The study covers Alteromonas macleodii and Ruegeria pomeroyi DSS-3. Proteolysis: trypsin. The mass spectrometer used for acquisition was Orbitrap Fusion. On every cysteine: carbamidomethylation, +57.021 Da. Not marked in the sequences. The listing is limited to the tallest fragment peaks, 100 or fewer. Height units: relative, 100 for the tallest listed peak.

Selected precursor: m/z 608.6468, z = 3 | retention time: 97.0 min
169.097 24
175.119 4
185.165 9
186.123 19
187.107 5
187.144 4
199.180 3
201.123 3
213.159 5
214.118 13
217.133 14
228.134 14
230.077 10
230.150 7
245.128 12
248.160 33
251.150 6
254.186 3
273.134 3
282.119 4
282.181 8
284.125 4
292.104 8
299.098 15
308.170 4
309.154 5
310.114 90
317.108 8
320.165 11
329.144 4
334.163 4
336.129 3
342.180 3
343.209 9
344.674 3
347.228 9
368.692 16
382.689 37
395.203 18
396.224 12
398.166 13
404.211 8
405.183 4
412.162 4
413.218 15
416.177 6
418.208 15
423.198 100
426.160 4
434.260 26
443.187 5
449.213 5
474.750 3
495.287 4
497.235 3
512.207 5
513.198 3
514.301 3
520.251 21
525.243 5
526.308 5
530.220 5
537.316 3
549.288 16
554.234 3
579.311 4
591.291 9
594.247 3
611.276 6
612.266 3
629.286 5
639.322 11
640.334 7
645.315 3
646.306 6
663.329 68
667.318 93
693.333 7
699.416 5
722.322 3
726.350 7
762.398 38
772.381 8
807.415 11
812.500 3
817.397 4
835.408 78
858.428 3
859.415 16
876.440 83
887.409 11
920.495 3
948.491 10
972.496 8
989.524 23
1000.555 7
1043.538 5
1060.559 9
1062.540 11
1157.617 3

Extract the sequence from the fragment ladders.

The precursor has m/z 608.6468 and charge 3+, which gives a neutral mass of 1822.919 Da.

y ions in order from the C-terminus, measured from water plus a proton (19.018):
y2 248.160: +229.142 = perhaps K + T (order unknown)
y3 347.228: +99.068 = V
y4 434.260: +87.032 = S
y5 549.288: +115.028 = D
y6 663.329: +114.041 = N
y7 762.398: +99.069 = V
y8 876.440: +114.042 = N
y9 989.524: +113.084 = L/I
y10 1060.559: +71.035 = A
y11 1157.617: +97.058 = P
Difference between MH+ and the last y ion: 666.31 = a gap that this step does not resolve

Stepping through the b ions from the N-terminus, beginning from a proton (1.007):
b? 310.114: +309.107 = a gap that this step does not resolve
b? 423.198: +113.084 = L/I
b? 520.251: +97.053 = P
b? 667.318: +147.067 = F
b? 835.408: +168.090 = perhaps A + P (order unknown)
b? 948.491: +113.083 = L/I
b? 1062.540: +114.049 = N

Together the steps give {309.107}LPFPALNVNDSV{229.142}, with each open stretch written as its mass. L = Leu or Ile.

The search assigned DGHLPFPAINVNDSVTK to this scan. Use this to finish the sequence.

309.107 = DGH (calculated 309.107)
229.142 = TK (calculated 229.143)
The peptide's calculated mass is 1822.921 Da.

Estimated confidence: 99%
Marked peaks:
169.10,internal PA
186.12,internal NV-CO
187.11,internal SV
201.12,internal VT
214.12,internal NV
217.13,internal PF-CO
228.13,internal IN
230.08,internal ND
230.15,y2-H2O
245.13,internal PF
248.16,y2
251.15,internal HL
282.12,a3
282.18,internal PAI
292.10,b3-H2O
299.10,internal NDS-H2O
308.17,internal GHL
310.11,b3
317.11,internal NDS
329.14,internal VND
334.16,b6++
342.18,internal PFP
347.23,y3
382.69,b7++
395.20,a4
396.22,internal PAIN
405.18,b4-H2O
413.22,internal PFPA
416.18,internal VNDS
418.21,b8++
423.20,b4
434.26,y4
443.19,internal NVND
474.75,b9++
520.25,b5
549.29,y5
579.31,y11++
639.32,a6
645.32,y6-H2O
646.31,y6-NH3
663.33,y6
667.32,b6
762.40,y7
807.42,a8
817.40,b8-H2O
835.41,b8
858.43,y8-H2O
859.42,y8-NH3
876.44,y8
920.50,a9
948.49,b9
972.50,y9-NH3
989.52,y9
1043.54,y10-NH3
1060.56,y10
1062.54,b10
1157.62,y11